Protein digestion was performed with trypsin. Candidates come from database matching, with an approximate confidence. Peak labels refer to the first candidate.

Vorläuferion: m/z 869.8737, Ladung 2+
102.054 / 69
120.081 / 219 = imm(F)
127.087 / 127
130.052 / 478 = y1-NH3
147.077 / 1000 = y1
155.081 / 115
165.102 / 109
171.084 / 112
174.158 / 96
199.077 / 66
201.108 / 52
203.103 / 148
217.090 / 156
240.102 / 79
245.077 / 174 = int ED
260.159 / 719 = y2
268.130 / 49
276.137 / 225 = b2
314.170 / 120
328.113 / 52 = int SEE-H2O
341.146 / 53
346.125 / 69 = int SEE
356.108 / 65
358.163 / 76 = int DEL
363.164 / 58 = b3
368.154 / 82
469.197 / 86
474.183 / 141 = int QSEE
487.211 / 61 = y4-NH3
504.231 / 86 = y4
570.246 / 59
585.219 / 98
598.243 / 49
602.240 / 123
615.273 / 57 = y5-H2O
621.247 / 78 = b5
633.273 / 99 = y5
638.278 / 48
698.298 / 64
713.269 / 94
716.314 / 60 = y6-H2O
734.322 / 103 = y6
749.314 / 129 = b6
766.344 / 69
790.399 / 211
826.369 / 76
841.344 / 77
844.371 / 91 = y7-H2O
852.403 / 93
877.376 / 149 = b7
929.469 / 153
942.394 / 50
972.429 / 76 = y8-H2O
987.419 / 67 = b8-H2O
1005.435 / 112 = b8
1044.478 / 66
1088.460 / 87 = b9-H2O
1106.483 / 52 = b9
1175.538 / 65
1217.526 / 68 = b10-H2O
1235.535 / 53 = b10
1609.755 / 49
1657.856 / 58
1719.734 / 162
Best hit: FQSEEQQQTEDELQ (secure)
Modifications: none
Mass error: -0.1 ppm
Cleavages seen: 10 of 13
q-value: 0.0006
Residues the ladder does not order: F1-Q2, D11-E12